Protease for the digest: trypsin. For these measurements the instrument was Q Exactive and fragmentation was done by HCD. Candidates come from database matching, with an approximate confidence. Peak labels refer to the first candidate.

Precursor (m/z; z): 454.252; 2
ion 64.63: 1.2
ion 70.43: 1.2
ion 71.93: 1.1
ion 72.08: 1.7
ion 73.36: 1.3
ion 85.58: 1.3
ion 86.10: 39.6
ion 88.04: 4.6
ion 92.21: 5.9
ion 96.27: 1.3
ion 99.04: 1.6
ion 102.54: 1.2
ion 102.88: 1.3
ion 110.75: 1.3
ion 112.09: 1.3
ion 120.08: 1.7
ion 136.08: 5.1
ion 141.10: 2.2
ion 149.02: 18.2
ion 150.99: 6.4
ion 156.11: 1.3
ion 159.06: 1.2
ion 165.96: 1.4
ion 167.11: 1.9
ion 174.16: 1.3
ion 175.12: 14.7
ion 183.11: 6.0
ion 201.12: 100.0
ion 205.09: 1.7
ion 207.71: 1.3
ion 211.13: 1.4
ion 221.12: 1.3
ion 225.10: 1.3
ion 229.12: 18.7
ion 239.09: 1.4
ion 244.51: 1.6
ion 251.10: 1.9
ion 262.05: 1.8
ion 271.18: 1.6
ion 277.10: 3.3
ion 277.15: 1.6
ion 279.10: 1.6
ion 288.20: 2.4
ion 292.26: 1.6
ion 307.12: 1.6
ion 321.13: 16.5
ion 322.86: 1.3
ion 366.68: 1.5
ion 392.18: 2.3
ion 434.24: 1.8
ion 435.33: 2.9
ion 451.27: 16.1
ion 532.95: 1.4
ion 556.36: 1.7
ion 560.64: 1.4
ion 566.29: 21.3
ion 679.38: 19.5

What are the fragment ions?
y1 175.12; y2 288.20; y3 451.27; y4 566.29; y5 679.38; b2 229.12; y2-NH3 271.18; y3-NH3 434.24; a1 88.04; a2 201.12; internal-DY-CO 251.10; internal-YL 277.15; internal-DY 279.10; internal-LDY 392.18; L/I immonium 86.10; R-NH3 immonium 112.09; Y immonium 136.08

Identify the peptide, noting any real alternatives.
DLLDYLR, probability 95%

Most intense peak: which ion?
The signal at m/z 201.12 is annotated a2: the first 2 residues (DL), charge 1+, minus CO.

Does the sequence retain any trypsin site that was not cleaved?
There are none.

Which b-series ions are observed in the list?
b2.